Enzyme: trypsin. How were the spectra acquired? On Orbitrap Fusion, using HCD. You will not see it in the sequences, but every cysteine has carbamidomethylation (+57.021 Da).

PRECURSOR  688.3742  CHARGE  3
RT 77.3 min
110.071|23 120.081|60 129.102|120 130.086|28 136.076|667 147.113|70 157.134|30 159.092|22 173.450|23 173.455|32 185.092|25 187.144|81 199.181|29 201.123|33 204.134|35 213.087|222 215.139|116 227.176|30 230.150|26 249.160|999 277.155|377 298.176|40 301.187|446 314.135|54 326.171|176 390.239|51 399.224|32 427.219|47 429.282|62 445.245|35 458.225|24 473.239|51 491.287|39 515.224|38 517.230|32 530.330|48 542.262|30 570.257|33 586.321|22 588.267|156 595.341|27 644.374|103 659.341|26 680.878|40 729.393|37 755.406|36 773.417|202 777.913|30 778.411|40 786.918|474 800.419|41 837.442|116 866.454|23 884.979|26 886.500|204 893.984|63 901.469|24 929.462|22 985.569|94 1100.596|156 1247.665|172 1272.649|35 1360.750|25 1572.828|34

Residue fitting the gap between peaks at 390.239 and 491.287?
They sit 101.048 apart, and that matches threonine (T) (residue mass 101.048).

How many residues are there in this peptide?
18 residues in total.

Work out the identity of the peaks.
147.11 = y(1) +K, 204.13 = y(2) +G, 301.19 = y(3) +P, 429.28 = y(4) +K, 530.33 = y(5) +T, 644.37 = y(6) +N, 773.42 = y(7) +E, 886.50 = y(8) +I, 985.57 = y(9) +V, 1100.60 = y(10) +D, 1247.67 = y(11) +F, 1360.75 = y(12) +I, 680.88 = y(12)++, 1572.83 = y(14) +PD, 786.92 = y(14)++, 837.44 = y(15)++ +T, 893.98 = y(16)++ +L, 277.16 = b(2) +YI, 390.24 = b(3) +L, 491.29 = b(4) +T, 129.10 = y(1)-H2O, 130.09 = y(1)-NH3, 755.41 = y(7)-H2O, 729.39 = y(13)-H2O++, 777.91 = y(14)-H2O++, 778.41 = y(14)-NH3++, 884.98 = y(16)-H2O++, 249.16 = a(2), 185.09 = int. PD-CO, 187.14 = int. LT-CO, 199.18 = int. IL-CO, 213.09 = int. PD, 215.14 = int. LT, 227.18 = int. IL, 230.15 = int. TK, 314.14 = int. TPD, 326.17 = int. PDI, 427.22 = int. LTPD, 458.23 = int. IENT, 473.24 = int. PDIF, 588.27 = int. PDIFD, 120.08 = imm F, 136.08 = imm Y

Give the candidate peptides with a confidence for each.
YILTPDIFDVIENTKPGK
Est. probability: 99%

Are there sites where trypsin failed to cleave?
None present.

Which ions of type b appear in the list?
b2, b3 and b4.

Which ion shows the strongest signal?
m/z 249.160 is identified as a(2), representing the first 2 residues (YI), charge 1+, minus CO.